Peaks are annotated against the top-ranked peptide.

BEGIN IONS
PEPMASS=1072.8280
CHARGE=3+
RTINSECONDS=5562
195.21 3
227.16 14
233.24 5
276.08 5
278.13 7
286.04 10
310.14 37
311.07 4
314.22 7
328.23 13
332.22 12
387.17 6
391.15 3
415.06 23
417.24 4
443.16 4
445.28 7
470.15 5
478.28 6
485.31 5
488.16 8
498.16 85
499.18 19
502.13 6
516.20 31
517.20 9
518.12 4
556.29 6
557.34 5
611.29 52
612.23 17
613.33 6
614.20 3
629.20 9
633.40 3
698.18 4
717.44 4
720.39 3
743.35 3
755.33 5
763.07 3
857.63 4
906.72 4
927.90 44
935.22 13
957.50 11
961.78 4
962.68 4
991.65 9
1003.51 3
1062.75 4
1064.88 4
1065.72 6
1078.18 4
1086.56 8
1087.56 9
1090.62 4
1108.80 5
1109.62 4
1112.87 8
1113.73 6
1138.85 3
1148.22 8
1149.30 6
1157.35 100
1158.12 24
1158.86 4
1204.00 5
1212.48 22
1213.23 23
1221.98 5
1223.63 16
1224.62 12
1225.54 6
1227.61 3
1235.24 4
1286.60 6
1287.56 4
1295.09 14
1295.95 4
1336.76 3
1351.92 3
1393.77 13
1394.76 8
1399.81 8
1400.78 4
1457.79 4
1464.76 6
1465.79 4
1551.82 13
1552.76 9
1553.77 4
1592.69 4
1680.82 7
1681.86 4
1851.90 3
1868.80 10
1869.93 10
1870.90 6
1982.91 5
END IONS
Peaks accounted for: 1157.35 [y21^2], 498.16 [b4-H2O], 611.29 [b5-H2O], 516.20 [b4], 415.06 [b3], 1212.48 [y22-H2O^2 or y22-NH3^2], 499.18 [b4-H2O isotope], 612.23 [b5-H2O isotope], 1223.63 [y10], 1295.09 [y23^2], 1393.77 [y12], 935.22 [y17^2], 1551.82 [y14], 1224.62 [y10 isotope], 957.50 [y8], 1869.93 [y17 isotope], 1868.80 [y17], 286.04 [b2], 991.65 [y18^2], 517.20 [b4 isotope], 1552.76 [y14 isotope], 629.20 [b5], 1394.76 [y12 isotope], 1086.56 [y9], 1680.82 [y15], 278.13 [y2], 387.17 [a3], 478.28 [y4], 1464.76 [y13], 1108.80 [y20^2], 755.33 [y6], 1681.86 [y15 isotope], 906.72 [y16^2], 1465.79 [y13 isotope], 1336.76 [y11], 391.15 [y3]
Hits:
#1 (+27.99)-C(+57.02)PETLFQPSFIGMESAGIHETTYNSIMK (prob. 90%)
Formula: C141H214N34O46S3
Error: +0.3 ppm
Backbone bonds with an ion: 21 of 27
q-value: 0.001
Measured neutral mass: 3215.462 Da
Order not shown by the fragments: C1-P2, F6-Q7, S9-F10, Y23-N24, M27-K28

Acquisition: Sample origin: Homo sapiens. Conditions of this sample: material: skeletal muscle biopsy; clinical group: healthy (no neuromuscular disorder); extract: whole tissue protein lysate, tryptic digest. Peptides were produced with trypsin as the protease. Setup: Orbitrap Fusion Lumos, HCD. MS2 resolution: low (0.5 m/z tolerance).